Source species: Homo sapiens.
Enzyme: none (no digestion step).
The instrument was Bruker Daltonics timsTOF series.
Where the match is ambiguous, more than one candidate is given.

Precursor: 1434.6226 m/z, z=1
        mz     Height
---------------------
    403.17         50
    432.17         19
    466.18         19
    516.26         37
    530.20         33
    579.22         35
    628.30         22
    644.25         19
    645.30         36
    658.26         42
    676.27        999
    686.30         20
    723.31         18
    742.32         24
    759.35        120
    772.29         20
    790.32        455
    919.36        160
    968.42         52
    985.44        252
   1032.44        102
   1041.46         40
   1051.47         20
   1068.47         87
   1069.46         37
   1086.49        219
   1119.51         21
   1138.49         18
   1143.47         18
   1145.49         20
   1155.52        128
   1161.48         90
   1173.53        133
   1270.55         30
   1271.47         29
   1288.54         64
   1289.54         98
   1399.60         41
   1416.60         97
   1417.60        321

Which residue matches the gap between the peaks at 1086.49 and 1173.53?
The match is serine (S): gap 87.04, residue mass 87.03.

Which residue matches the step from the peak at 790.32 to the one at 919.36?
They sit 129.04 apart, and that matches glutamate (E) (residue mass 129.04).

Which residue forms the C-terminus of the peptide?
The residue is glutamine (Q).

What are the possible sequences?
SSVEIENPETSDQ (firm, 99%)

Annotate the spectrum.
676.27 y6, 790.32 y7, 1417.60 parent-17, 985.44 b9, 1086.49 b10, 919.36 y8, 1173.53 b11, 1155.52 b11-18, 759.35 b7, 1032.44 y9, 1289.54 b12 iso1, 1416.60 parent-18, 1161.48 y10, 1068.47 b10-18, 1288.54 b12, 968.42 b9-17, 403.17 b4, 658.26 y6-18, 516.26 b5, 1069.46 b10-17, 645.30 b6, 579.22 y5, 530.20 internal-PETSD, 1270.55 b12-18, 742.32 b7-17, 432.17 y4-18, 1143.47 y10-18

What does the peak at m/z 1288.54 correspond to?
The identity of the m/z 1288.54 peak is b12: the first 12 residues (SSVEIENPETSD), charge 1+.

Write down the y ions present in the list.
y5, y6, y7, y8, y9 and y10.